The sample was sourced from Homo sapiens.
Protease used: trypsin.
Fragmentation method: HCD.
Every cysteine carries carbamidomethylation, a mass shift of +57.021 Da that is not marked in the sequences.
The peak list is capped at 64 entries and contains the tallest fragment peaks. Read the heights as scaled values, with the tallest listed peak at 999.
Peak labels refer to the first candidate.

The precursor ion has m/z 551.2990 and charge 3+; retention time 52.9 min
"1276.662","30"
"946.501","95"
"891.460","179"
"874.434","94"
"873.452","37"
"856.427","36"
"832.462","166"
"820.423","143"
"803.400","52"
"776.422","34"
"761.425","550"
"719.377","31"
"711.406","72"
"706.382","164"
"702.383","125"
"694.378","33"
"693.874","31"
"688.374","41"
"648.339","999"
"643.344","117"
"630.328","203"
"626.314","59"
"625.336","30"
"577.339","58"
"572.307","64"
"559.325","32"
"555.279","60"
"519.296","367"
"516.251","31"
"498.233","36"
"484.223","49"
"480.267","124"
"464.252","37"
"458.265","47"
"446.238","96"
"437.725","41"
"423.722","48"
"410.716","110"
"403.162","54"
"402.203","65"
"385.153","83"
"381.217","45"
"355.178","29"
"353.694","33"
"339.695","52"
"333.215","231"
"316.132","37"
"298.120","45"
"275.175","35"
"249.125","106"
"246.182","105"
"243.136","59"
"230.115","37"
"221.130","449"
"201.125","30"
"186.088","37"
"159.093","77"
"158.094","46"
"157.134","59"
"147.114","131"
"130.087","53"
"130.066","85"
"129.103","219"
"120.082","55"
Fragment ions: y1 = 147.114; y2 = 246.182; y3 = 333.215; y4 = 519.296; y5 = 648.339; y6 = 761.425; y6++ = 381.217; y7 = 832.462; y8 = 946.501; y12++ = 702.383; b2 = 249.125; b4 = 464.252; b5 = 577.339; b6 = 706.382; b6++ = 353.694; b7 = 820.423; b7++ = 410.716; b8 = 891.460; b8++ = 446.238; y1-H2O = 129.103; y1-NH3 = 130.087; y5-H2O = 630.328; y12-NH3++ = 693.874; b5-H2O = 559.325; b6-H2O = 688.374; b7-NH3 = 803.400; b7-NH3++ = 402.203; b8-H2O = 873.452; b8-NH3 = 874.434; b8-NH3++ = 437.725; a2 = 221.130; int(NA-CO) = 158.094; int(NA) = 186.088; int(SL) = 201.125; int(LE) = 243.136; int(EW-H2O) = 298.120; int(EW) = 316.132; int(EWS-H2O) = 385.153; int(EWS) = 403.162; int(KSLE) = 458.265; int(IEWS) = 516.251; imm(F) = 120.082; imm(W) = 159.093; y12-NH3++ M+1 = 694.378
Sequence: TFKSLENAIEWSVK
Confidence: 99%
PTMs: none
Monoisotopic mass: 1650.8617 Da
Error: +8.1 ppm
From protein: Protein phosphatase methylesterase 1 (PPME1, Q9Y570)
Protein positions: 204-217
Organism: Homo sapiens
Measured neutral mass: 1650.875 Da
Order not shown by the fragments: T1-F2, K3-S4